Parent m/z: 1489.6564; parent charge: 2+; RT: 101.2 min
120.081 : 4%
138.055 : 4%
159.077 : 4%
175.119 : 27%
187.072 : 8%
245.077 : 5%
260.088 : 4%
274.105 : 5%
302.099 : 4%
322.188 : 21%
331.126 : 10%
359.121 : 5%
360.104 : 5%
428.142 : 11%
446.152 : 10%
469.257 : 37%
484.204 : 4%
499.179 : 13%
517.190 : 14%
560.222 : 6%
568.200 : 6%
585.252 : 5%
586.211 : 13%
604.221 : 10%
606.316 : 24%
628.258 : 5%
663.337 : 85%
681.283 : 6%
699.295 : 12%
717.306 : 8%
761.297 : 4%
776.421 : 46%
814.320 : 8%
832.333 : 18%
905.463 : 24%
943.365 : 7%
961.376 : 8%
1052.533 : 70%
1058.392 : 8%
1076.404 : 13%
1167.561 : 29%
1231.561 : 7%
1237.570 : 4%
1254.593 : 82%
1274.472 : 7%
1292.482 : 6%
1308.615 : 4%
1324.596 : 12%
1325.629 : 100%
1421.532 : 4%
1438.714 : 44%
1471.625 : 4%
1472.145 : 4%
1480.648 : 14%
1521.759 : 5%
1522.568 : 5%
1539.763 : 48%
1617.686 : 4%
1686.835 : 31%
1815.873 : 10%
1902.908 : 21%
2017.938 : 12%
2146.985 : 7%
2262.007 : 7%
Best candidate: ASGDGESLDEDSEFTLASDFEIGHFFR (prob. 0.99)
Modifications: none
Calculated monoisotopic mass: 2977.2890 Da
Error: +3.1 ppm
Bond coverage: 23 of 26
Neutral mass: 2977.298 Da
Assignments: F immonium at 120.081; b2 at 159.077; y1 at 175.119; int. GE at 187.072; int. DE at 245.077; int. SGD at 260.088; int. GES at 274.105; int. DGE at 302.099; y2 at 322.188; b4 at 331.126; int. GDGE at 359.121; int. DED at 360.104; y3 at 469.257; b6-H2O at 499.179; b6 at 517.190; b7-H2O at 586.211; b7 at 604.221; y4 at 606.316; y5 at 663.337; b8-H2O at 699.295; b8 at 717.306; y6 at 776.421; b9-H2O at 814.320; b9 at 832.333; y7 at 905.463; b10-H2O at 943.365; b10 at 961.376; y8 at 1052.533; b11-H2O at 1058.392; b11 at 1076.404; y9 at 1167.561; y21(2+) at 1231.561; y10-NH3 at 1237.570; y10 at 1254.593; b13-H2O at 1274.472; b13 at 1292.482; y11-NH3 at 1308.615; y23(2+) at 1324.596; y11 at 1325.629; b14-H2O at 1421.532; y12 at 1438.714; precursor-H2O(2+) at 1480.648; y13-H2O at 1521.759; y13 at 1539.763; y14 at 1686.835; y15 at 1815.873; y16 at 1902.908; y17 at 2017.938; y18 at 2146.985; y19 at 2262.007

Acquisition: The sample is from Homo sapiens. The sample: material: kidney tissue; method: LC-MS/MS, Q Exactive HF. Protease: trypsin. Frag. method: HCD.